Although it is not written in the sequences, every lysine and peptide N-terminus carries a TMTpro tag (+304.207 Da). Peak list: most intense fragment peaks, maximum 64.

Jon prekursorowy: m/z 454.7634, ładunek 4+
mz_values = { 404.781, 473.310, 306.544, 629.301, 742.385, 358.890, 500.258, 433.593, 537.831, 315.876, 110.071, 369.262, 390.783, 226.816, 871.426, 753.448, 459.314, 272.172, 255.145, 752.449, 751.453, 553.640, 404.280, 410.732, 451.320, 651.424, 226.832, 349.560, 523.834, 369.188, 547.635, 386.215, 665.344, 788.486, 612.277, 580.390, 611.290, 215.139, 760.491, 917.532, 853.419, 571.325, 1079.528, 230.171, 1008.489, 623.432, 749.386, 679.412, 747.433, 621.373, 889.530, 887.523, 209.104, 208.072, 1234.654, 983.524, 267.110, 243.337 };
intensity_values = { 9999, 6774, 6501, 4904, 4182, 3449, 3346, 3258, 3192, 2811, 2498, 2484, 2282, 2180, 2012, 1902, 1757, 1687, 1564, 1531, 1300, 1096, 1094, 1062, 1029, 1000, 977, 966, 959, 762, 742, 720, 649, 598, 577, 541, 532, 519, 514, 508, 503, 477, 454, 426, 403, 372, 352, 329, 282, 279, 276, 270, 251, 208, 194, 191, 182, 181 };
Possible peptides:
1. KAHQ(+0.98)IENNPR: firm
Modified residues: deamidation on Q4
Elemental formula: C66[13C]14H132N20[15N]4O23
Measured neutral mass: 1815.024 Da
Order not shown by the fragments: P9-R10
Fragment assignments:
  110.07 H immonium
  209.10 internal AH
  255.15 y2-NH3
  267.11 internal HQ(+0.98)
  272.17 y2
  315.88 b3+++
  358.89 b4+++
  369.19 y3-NH3
  369.26 b1++
  386.22 y3
  404.78 b2++
  473.31 b3++
  500.26 y4
  537.83 b4++
  611.29 y5-H2O
  612.28 y5-NH3
  629.30 y5
  742.39 y6
  853.42 y7-H2O
  871.43 y7
  1008.49 y8
  1079.53 y9

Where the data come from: Protease: trypsin. The mass spectrometer used for acquisition was Orbitrap Fusion Lumos.